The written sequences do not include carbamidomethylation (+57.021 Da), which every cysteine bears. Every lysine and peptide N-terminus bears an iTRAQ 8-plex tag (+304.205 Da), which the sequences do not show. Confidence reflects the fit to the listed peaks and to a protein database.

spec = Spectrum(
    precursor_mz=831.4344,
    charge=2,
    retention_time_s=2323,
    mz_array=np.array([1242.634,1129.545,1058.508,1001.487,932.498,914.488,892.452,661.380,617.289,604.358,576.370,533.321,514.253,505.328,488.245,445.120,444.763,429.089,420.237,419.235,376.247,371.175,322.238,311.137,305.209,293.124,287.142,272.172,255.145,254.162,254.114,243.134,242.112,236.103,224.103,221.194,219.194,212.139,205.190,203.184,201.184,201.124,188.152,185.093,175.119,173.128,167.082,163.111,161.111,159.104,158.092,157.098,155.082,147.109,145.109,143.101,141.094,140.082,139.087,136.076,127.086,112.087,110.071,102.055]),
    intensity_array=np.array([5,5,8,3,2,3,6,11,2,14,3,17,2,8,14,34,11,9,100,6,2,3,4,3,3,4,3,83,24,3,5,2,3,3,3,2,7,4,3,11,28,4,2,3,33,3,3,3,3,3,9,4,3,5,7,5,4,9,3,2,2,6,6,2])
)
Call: DLAGPSSLESEPR
How sure: confident
Also possible: -
Molecular formula: C63[13C]7H116N19[15N]O26
Mass error: -1.9 ppm
Intensity explained: 66%
Backbone bonds with an ion: 9 of 12
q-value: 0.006
Precursor neutral mass: 1660.854 Da
Specificity: one end was not made by the enzyme
Order not shown by the fragments: P5-S7, S10-E11
Fragment matches:
102.055,Imm-E
112.087,Imm-R-NH3
127.086,internal GP-CO
155.082,internal GP
157.098,internal PS-CO
158.092,y1-NH3
167.082,internal PS-H2O
173.128,internal SL-CO
175.119,y1
185.093,internal PS
201.124,internal SL
224.103,internal GPS-H2O
242.112,internal GPS
243.134,internal LE
254.162,y2-H2O
255.145,y2-NH3
272.172,y2
305.209,tag ion
420.237,b1
488.245,y4
505.328,a2
514.253,internal PSSLE
533.321,b2
576.370,a3
604.358,b3
617.289,y5
661.380,b4
914.488,b7-H2O
932.498,b7
1001.487,y9
1058.508,y10
1129.545,y11
1242.634,y12

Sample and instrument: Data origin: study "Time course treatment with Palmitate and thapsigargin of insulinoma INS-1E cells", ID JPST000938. Taxonomy: Rattus rattus. The sample: material: INS-1E insulinoma cells; strain: INS-1E. Digestion: trypsin. Instrument: LTQ Orbitrap Velos (fragmentation by HCD).